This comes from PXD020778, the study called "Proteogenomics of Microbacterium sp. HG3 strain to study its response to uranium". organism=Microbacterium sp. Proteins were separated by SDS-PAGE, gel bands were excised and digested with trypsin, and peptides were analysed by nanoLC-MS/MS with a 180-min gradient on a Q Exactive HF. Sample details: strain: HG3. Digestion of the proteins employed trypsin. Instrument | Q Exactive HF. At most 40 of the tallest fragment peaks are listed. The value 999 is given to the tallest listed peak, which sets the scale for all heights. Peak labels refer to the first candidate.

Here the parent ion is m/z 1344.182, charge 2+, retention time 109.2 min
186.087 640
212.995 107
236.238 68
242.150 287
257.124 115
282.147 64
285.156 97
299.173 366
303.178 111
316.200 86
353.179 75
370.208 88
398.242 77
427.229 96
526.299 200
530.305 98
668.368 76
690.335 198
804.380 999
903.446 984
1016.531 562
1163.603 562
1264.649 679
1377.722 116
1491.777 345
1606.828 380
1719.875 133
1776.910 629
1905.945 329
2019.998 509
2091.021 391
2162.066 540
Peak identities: 303.178 is y2, 530.305 is y4, 690.335 is y5, 804.380 is y6, 903.446 is y7, 1016.531 is y8, 1163.603 is y9, 1264.649 is y10, 1377.722 is y11, 1491.777 is y12, 1719.875 is y14, 1776.910 is y15, 1905.945 is y16, 2019.998 is y17, 2091.021 is y18, 2162.066 is y19, 186.087 is b2, 299.173 is b3, 427.229 is b4, 526.299 is b5, 668.368 is b7, 282.147 is b3-NH3, 242.150 is internal-QL, 257.124 is internal-AAN, 370.208 is internal-QLQ
Leading candidate: GQLQVAANEGLDNLTFIVNC[+57.0215]NLQR [high]
Formula: C114H187N35O38S | Theoretical neutral mass: 2686.3497 Da | Explained intensity: 91% | Observed mass: 2686.349 Da